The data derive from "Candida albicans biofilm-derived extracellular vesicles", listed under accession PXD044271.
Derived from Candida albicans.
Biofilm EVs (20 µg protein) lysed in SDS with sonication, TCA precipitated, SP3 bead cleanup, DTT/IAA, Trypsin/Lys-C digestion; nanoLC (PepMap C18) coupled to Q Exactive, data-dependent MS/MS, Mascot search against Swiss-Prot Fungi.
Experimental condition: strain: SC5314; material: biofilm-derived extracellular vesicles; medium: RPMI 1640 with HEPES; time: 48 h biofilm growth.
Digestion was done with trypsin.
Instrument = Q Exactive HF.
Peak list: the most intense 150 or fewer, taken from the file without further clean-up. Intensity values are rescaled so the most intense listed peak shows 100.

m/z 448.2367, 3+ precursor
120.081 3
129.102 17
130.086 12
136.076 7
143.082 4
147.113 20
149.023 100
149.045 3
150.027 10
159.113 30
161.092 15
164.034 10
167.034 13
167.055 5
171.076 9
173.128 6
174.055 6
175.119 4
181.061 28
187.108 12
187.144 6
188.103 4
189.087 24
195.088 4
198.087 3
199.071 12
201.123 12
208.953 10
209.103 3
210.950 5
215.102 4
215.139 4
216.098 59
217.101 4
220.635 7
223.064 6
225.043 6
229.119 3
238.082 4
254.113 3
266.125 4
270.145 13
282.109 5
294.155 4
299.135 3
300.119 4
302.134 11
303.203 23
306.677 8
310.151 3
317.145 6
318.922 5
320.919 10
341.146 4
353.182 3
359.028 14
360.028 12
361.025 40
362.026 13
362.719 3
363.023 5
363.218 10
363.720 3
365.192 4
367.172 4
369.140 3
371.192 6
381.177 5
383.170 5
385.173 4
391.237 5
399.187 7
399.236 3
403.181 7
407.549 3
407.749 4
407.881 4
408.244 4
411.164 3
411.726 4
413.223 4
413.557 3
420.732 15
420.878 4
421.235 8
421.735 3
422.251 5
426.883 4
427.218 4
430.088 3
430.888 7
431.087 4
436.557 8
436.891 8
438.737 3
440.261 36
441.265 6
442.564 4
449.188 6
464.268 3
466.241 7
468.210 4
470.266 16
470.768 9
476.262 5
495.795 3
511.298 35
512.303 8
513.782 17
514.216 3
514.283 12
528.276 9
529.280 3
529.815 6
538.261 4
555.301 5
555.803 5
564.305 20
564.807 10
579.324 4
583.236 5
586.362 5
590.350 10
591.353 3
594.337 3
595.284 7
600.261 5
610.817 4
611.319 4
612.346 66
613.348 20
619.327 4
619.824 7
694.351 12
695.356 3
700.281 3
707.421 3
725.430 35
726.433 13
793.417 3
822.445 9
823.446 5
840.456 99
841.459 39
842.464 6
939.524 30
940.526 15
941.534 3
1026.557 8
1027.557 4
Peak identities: y1+ +K at 147.113, y3+ +GV at 303.203, y4+ +H at 440.261, y4++ at 220.635, y5+ +A at 511.298, y6+ +T at 612.346, y6++ at 306.677, y7+ +L at 725.430, y7++ at 363.218, y8+ +D at 840.456, y8++ at 420.732, y9+ +V at 939.524, y9++ at 470.266, y10+ +S at 1026.557, y10++ at 513.782, y11++ +T at 564.305, b2+ +SQ at 216.098, b3+ +T at 317.145, y1-H2O+ at 129.102, y1-NH3+ at 130.086, y4-H2O+ at 422.251, y6-H2O+ at 594.337, y7-H2O+ at 707.421, y8-H2O+ at 822.445, y8-H2O++ at 411.726, y11-H2O++ at 555.301, y12-H2O++ at 619.327, y12-NH3++ at 619.824, b2-H2O+ at 198.087, b2-NH3+ at 199.071, b3-H2O+ at 299.135, b3-NH3+ at 300.119, b6-H2O+ at 600.261, a2+ at 188.103, precursor-NH3+++ at 442.564, internal SV-CO at 159.113, internal TS-CO at 161.092, internal TS-H2O at 171.076, internal SV at 187.108, internal LT-CO at 187.144, internal TS at 189.087, internal HG at 195.088, internal DL-CO at 201.123, internal AH at 209.103, internal VD at 215.102, internal LT at 215.139, internal DL at 229.119, internal AHG at 266.125, internal HGV at 294.155, internal SVD at 302.134, internal TAH at 310.151, internal AHGV at 365.192, internal TAHG at 367.172, internal TSVD at 403.181, b2+ 13C at 217.101, y7++ 13C at 363.720, y8++ 13C at 421.235, y8++ 13C2 at 421.735, y4+ 13C at 441.265, y9++ 13C at 470.768, y5+ 13C at 512.303, y10++ 13C at 514.283, y11-H2O++ 13C at 555.803, y11++ 13C at 564.807, y6+ 13C at 613.348, y7+ 13C at 726.433, y8-H2O+ 13C at 823.446, y8+ 13C at 841.459, y8+ 13C2 at 842.464, y9+ 13C at 940.526, y9+ 13C2 at 941.534, y10+ 13C at 1027.557
Best candidate: SQTSVDLTAHGVK
Confidence: 0.99
Chemical formula: C56H95N17O21 | Monoisotopic mass: 1341.6888 Da | Precursor mass error: -0.4 ppm | Share of listed intensity explained: 62% | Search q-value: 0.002 | Observed mass: 1341.688 Da | Order taken from the database: S1-Q2, G11-V12